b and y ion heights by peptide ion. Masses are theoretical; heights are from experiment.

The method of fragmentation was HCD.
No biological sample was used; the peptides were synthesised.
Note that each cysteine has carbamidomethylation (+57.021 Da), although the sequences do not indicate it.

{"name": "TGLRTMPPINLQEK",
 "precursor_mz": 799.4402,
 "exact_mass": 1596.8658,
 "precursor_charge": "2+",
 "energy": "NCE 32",
 "MZ": [147.113, 276.155, 379.205, 427.731, 541.295, 660.350, 938.531, 967.539, 1081.582, 1170.619],
 "intensity": [33, 33, 33, 17, 50, 83, 67, 67, 100, 33],
 "label": ["y(1)", "y(2)", "b(7)(2+)", "b(8)(2+)", "b(10)(2+)", "b(6)", "y(8)", "b(9)", "b(10)", "y(10)"]}

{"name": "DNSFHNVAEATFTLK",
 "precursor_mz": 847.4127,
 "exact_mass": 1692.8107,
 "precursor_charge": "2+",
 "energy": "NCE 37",
 "MZ": [147.113, 230.077, 260.197, 317.109, 361.245, 407.678, 443.196, 464.178, 507.717, 508.313, 543.236, 593.760, 601.237, 609.361, 615.828, 680.398, 715.279, 809.440, 814.348, 880.477, 885.385, 979.546, 1014.428, 1085.465, 1093.589, 1186.512, 1230.648, 1333.581],
 "intensity": [100, 85, 69, 50, 65, 4, 7, 3, 18, 37, 8, 3, 69, 26, 16, 26, 89, 13, 88, 45, 56, 26, 64, 37, 38, 22, 18, 4],
 "label": ["y(1)", "b(2)", "y(2)", "b(3)", "y(3)", "b(7)(2+)", "b(8)(2+)", "b(4)", "b(9)(2+)", "y(4)", "b(10)(2+)", "b(11)(2+)", "b(5)", "y(5)", "y(11)(2+)", "y(6)", "b(6)", "y(7)", "b(7)", "y(8)", "b(8)", "y(9)", "b(9)", "b(10)", "y(10)", "b(11)", "y(11)", "b(12)"]}

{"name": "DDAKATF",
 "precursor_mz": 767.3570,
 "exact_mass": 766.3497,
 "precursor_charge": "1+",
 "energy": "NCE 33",
 "MZ": [166.086, 231.061, 267.134, 302.098, 338.171, 430.193, 466.266, 501.230, 537.303, 602.278, 652.330],
 "intensity": [5, 36, 8, 28, 1, 26, 24, 100, 18, 31, 3],
 "label": ["y(1)", "b(2)", "y(2)", "b(3)", "y(3)", "b(4)", "y(4)", "b(5)", "y(5)", "b(6)", "y(6)"]}

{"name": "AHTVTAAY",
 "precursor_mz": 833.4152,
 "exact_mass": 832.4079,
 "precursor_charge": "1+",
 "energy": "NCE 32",
 "MZ": [209.103, 310.151, 409.219, 581.304, 652.341],
 "intensity": [100, 96, 18, 37, 24],
 "label": ["b(2)", "b(3)", "b(4)", "b(6)", "b(7)"]}

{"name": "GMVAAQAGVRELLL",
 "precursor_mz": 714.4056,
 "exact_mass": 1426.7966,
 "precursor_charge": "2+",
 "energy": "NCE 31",
 "MZ": [132.102, 189.069, 245.186, 288.138, 359.175, 430.212, 471.253, 535.774, 558.270, 629.308, 643.414, 742.482, 785.397, 799.504, 870.541, 941.499, 998.599, 1069.636, 1070.541, 1140.674, 1183.625, 1239.742, 1296.709],
 "intensity": [14, 61, 45, 96, 50, 30, 19, 35, 7, 12, 38, 12, 5, 93, 100, 15, 78, 76, 41, 65, 57, 8, 8],
 "label": ["y(1)", "b(2)", "y(2)", "b(3)", "b(4)", "b(5)", "b(10)(2+)", "b(11)(2+)", "b(6)", "b(7)", "y(5)", "y(6)", "b(9)", "y(7)", "y(8)", "b(10)", "y(9)", "y(10)", "b(11)", "y(11)", "b(12)", "y(12)", "b(13)"]}

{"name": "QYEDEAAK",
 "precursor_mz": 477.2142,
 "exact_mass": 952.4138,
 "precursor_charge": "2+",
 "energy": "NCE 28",
 "MZ": [147.113, 218.150, 289.187, 413.185, 418.230, 533.257, 662.299, 825.362],
 "intensity": [46, 24, 34, 8, 30, 75, 100, 19],
 "label": ["y(1)", "y(2)", "y(3)", "y(7)(2+)", "y(4)", "y(5)", "y(6)", "y(7)"]}

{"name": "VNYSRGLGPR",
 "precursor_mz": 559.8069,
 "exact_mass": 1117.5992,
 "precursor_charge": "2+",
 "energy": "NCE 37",
 "MZ": [175.119, 214.119, 272.172, 328.204, 329.193, 371.720, 377.182, 442.277, 453.251, 464.214, 499.299, 510.273, 620.315, 655.400, 677.337, 742.432, 790.421, 847.442, 905.495, 944.495, 1019.538],
 "intensity": [55, 100, 15, 7, 41, 12, 11, 12, 27, 1, 82, 32, 17, 2, 8, 3, 15, 35, 5, 16, 2],
 "label": ["y(1)", "b(2)", "y(2)", "y(6)(2+)", "y(3)", "y(7)(2+)", "b(3)", "y(4)", "y(8)(2+)", "b(4)", "y(5)", "y(9)(2+)", "b(5)", "y(6)", "b(6)", "y(7)", "b(7)", "b(8)", "y(8)", "b(9)", "y(9)"]}

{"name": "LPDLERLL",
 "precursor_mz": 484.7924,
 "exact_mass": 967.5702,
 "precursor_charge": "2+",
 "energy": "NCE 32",
 "MZ": [132.102, 211.144, 245.186, 326.171, 362.703, 401.287, 419.245, 428.250, 530.330, 643.414, 724.399, 758.441, 855.493],
 "intensity": [5, 7, 6, 6, 6, 3, 3, 100, 14, 42, 4, 72, 53],
 "label": ["y(1)", "b(2)", "y(2)", "b(3)", "b(6)(2+)", "y(3)", "b(7)(2+)", "y(7)(2+)", "y(4)", "y(5)", "b(6)", "y(6)", "y(7)"]}

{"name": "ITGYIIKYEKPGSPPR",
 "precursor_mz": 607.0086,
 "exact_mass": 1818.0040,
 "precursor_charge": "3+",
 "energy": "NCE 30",
 "MZ": [175.119, 215.139, 272.160, 305.669, 369.224, 369.716, 434.238, 435.224, 456.257, 513.278, 515.769, 548.308, 579.817, 610.331, 636.359, 661.392, 692.901, 738.426, 774.427, 802.943, 853.467, 867.468, 952.550, 1030.532, 1081.593, 1158.627, 1209.688, 1271.711],
 "intensity": [5, 27, 5, 57, 12, 7, 2, 20, 7, 17, 9, 12, 34, 94, 36, 2, 36, 17, 14, 100, 88, 19, 3, 27, 6, 14, 3, 5],
 "label": ["y(1)", "b(2)", "b(3)", "y(6)(2+)", "y(3)", "y(7)(2+)", "y(8)(2+)", "b(4)", "y(4)", "y(5)", "y(9)(2+)", "b(5)", "y(10)(2+)", "y(6)", "y(11)(2+)", "b(6)", "y(12)(2+)", "y(7)", "b(14)(2+)", "y(14)(2+)", "y(15)(2+)", "y(8)", "b(8)", "y(9)", "b(9)", "y(10)", "b(10)", "y(11)"]}

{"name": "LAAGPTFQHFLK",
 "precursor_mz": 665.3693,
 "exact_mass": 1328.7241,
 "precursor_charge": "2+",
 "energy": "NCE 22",
 "MZ": [147.113, 185.128, 256.166, 260.197, 313.187, 407.265, 509.279, 511.287, 537.790, 544.324, 573.309, 592.317, 608.827, 658.356, 672.383, 786.414, 819.451, 920.499, 923.473, 1017.552, 1070.542, 1074.573, 1145.610, 1183.626],
 "intensity": [20, 24, 9, 7, 12, 5, 22, 2, 48, 8, 100, 3, 35, 4, 5, 3, 5, 3, 3, 24, 5, 15, 16, 11],
 "label": ["y(1)", "b(2)", "b(3)", "y(2)", "b(4)", "y(3)", "y(8)(2+)", "b(6)", "y(9)(2+)", "y(4)", "y(10)(2+)", "b(11)(2+)", "y(11)(2+)", "b(7)", "y(5)", "b(8)", "y(6)", "y(7)", "b(9)", "y(8)", "b(10)", "y(9)", "y(10)", "b(11)"]}

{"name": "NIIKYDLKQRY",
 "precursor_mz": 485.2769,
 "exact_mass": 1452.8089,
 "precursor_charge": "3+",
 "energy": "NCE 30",
 "MZ": [228.134, 297.672, 338.182, 341.218, 354.214, 466.241, 493.259, 557.306, 594.336, 613.848, 670.390, 707.420, 747.404, 822.447, 985.510],
 "intensity": [21, 9, 4, 5, 70, 37, 19, 42, 15, 100, 8, 7, 16, 11, 24],
 "label": ["b(2)", "y(4)(2+)", "y(2)", "b(3)", "y(5)(2+)", "y(3)", "y(7)(2+)", "y(8)(2+)", "y(4)", "y(9)(2+)", "y(10)(2+)", "y(5)", "b(6)", "y(6)", "y(7)"]}

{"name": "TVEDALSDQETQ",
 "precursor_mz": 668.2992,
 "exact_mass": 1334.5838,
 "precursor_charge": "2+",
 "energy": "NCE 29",
 "MZ": [147.076, 201.123, 248.124, 330.166, 377.167, 445.193, 505.225, 516.230, 620.252, 629.314, 707.284, 716.346, 820.368, 831.373, 891.405, 959.432, 1088.474, 1135.475],
 "intensity": [100, 41, 87, 10, 7, 13, 6, 28, 4, 18, 12, 6, 5, 5, 2, 5, 9, 1],
 "label": ["y(1)", "b(2)", "y(2)", "b(3)", "y(3)", "b(4)", "y(4)", "b(5)", "y(5)", "b(6)", "y(6)", "b(7)", "y(7)", "b(8)", "y(8)", "b(9)", "b(10)", "y(10)"]}

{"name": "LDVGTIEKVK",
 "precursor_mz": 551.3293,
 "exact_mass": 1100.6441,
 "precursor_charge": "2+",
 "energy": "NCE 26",
 "MZ": [147.113, 229.118, 246.181, 328.187, 359.229, 374.276, 385.208, 387.740, 437.274, 486.256, 494.787, 503.319, 599.340, 616.403, 717.451, 728.383, 774.472, 856.477, 873.540, 955.546, 988.567],
 "intensity": [11, 38, 4, 10, 2, 8, 3, 4, 100, 4, 27, 9, 2, 14, 15, 3, 71, 3, 36, 12, 15],
 "label": ["y(1)", "b(2)", "y(2)", "b(3)", "y(6)(2+)", "y(3)", "b(4)", "y(7)(2+)", "y(8)(2+)", "b(5)", "y(9)(2+)", "y(4)", "b(6)", "y(5)", "y(6)", "b(7)", "y(7)", "b(8)", "y(8)", "b(9)", "y(9)"]}

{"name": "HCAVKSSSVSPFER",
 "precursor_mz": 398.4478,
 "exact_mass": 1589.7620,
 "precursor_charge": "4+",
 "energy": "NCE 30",
 "MZ": [175.119, 226.119, 274.645, 298.097, 304.162, 318.161, 342.168, 348.503, 369.134, 385.684, 429.200, 451.230, 468.202, 478.735, 548.283, 596.297, 635.315, 683.329],
 "intensity": [27, 5, 47, 20, 20, 5, 6, 2, 13, 4, 8, 59, 36, 4, 100, 8, 16, 5],
 "label": ["y(1)", "y(3)(2+)", "y(4)(2+)", "b(2)", "y(2)", "y(5)(2+)", "b(6)(2+)", "b(10)(3+)", "b(3)", "b(7)(2+)", "b(8)(2+)", "y(3)", "b(4)", "b(9)(2+)", "y(4)", "b(5)", "y(5)", "b(6)"]}